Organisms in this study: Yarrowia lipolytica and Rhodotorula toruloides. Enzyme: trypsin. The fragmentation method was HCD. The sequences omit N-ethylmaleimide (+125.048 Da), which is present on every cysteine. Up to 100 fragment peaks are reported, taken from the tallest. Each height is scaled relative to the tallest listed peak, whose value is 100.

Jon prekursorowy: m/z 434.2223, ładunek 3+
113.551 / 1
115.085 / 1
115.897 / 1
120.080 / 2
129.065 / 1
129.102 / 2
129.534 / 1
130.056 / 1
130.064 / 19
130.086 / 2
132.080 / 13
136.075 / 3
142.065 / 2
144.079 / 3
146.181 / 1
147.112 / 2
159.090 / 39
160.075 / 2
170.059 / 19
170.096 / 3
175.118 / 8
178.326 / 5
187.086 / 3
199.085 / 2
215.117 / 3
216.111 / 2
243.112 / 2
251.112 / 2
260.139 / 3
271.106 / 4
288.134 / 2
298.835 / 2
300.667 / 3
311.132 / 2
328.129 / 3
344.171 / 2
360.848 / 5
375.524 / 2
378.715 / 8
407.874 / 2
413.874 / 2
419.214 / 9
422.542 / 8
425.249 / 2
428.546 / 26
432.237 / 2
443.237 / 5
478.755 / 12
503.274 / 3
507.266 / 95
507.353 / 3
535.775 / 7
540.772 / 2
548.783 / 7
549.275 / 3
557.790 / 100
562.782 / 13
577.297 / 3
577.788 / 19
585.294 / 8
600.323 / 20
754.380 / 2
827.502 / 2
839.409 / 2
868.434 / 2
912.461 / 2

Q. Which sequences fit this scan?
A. WTGAERPAAWR, 99%

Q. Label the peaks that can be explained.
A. 175.12 y1; 432.24 y3; 503.27 y4; 600.32 y5; 300.67 y5^2+; 378.72 y6^2+; 443.24 y7^2+; 478.76 y8^2+; 507.27 y9^2+; 557.79 y10^2+; 288.13 b2; 344.17 y2-NH3; 868.43 y7-NH3; 548.78 y10-H2O^2+; 549.28 y10-NH3^2+; 260.14 a2; 428.55 precursor-NH3^3+; 129.07 internal GA; 159.09 Imm-W

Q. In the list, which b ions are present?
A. b2.

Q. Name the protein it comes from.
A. RHTO0S11e04676g1_1 (RHTO0S_11e04676g, A0A061B8S2, Rhodotorula toruloides), residues 523 to 533 (other genes whose proteins hold it: 1).